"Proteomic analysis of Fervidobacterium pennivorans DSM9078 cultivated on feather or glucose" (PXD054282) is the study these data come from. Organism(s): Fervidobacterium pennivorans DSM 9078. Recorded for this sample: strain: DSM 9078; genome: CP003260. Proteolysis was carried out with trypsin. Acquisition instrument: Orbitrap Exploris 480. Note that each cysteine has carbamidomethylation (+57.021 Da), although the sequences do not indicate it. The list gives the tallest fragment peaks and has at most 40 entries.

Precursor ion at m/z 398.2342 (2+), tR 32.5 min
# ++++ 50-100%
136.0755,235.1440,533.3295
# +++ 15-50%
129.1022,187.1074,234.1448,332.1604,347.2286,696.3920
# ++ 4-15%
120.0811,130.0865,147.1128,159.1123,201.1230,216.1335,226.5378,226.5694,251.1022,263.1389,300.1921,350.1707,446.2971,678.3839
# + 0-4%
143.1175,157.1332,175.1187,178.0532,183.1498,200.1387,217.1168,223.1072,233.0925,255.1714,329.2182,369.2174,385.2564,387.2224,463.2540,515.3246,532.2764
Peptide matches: {"VYSVLSK": "99%"}
Modified residues: none
Calculated mass: 794.4538 Da
Intensity explained: 93%
Cleavages seen: 6 of 6
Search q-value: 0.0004
Taxon: Fervidobacterium pennivorans
Residues whose order the peaks leave open: none
Fragment matches: y1-H2O 129.1022 | y1-NH3 130.0865 | imm. Y 136.0755 | y1 147.1128 | int SV-CO 159.1123 | int SV 187.1074 | int LS 201.1230 | y2-H2O 216.1335 | y2-NH3 217.1168 | int YS-CO 223.1072 | int YS-H2O 233.0925 | y2 234.1448 | a2 235.1440 | int YS 251.1022 | b2 263.1389 | int SVL 300.1921 | y3-H2O 329.2182 | b3-H2O 332.1604 | y3 347.2286 | b3 350.1707 | int SVLS 387.2224 | y4 446.2971 | int YSVL 463.2540 | y5 533.3295 | y6-H2O 678.3839 | y6 696.3920